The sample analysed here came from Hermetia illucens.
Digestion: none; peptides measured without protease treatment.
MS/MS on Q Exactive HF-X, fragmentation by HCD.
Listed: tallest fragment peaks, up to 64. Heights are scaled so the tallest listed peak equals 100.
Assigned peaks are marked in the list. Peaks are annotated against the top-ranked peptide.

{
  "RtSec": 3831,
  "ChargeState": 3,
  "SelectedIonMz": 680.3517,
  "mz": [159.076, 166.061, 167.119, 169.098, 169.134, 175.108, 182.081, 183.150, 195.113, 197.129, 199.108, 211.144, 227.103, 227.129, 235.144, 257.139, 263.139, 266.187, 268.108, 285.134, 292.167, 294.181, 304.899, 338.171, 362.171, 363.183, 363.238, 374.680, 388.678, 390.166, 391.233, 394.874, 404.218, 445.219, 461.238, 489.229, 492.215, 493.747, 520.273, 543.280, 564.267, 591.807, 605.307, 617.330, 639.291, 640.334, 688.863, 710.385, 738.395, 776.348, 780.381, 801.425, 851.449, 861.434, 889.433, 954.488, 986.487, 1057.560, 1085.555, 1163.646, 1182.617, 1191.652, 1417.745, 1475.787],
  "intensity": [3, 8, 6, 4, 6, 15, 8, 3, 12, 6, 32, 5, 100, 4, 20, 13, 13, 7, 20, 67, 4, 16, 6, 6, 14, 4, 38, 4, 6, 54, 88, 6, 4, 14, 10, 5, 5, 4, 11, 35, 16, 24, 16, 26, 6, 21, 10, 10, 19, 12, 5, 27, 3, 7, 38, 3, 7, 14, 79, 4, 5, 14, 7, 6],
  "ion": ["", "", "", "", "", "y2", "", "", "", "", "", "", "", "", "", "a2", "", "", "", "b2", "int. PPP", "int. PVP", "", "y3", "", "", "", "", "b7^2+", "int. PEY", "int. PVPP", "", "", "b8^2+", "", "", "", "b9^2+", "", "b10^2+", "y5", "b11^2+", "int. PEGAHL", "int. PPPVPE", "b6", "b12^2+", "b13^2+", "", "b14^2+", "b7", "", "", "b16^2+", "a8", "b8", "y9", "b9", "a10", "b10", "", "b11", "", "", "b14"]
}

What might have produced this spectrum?
FHPEGAHLPVPPPVPEYVG
Match probability: 99%

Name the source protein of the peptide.
Pupal cuticle protein Edg-78E (HERILL_LOCUS13156, A0A7R8V1D0), residues 91 to 109.

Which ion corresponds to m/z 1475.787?
m/z 1475.787 is labelled b14, which refers to the first 14 residues (FHPEGAHLPVPPPV), charge 1+.

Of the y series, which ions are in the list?
y2, y3, y5 and y9.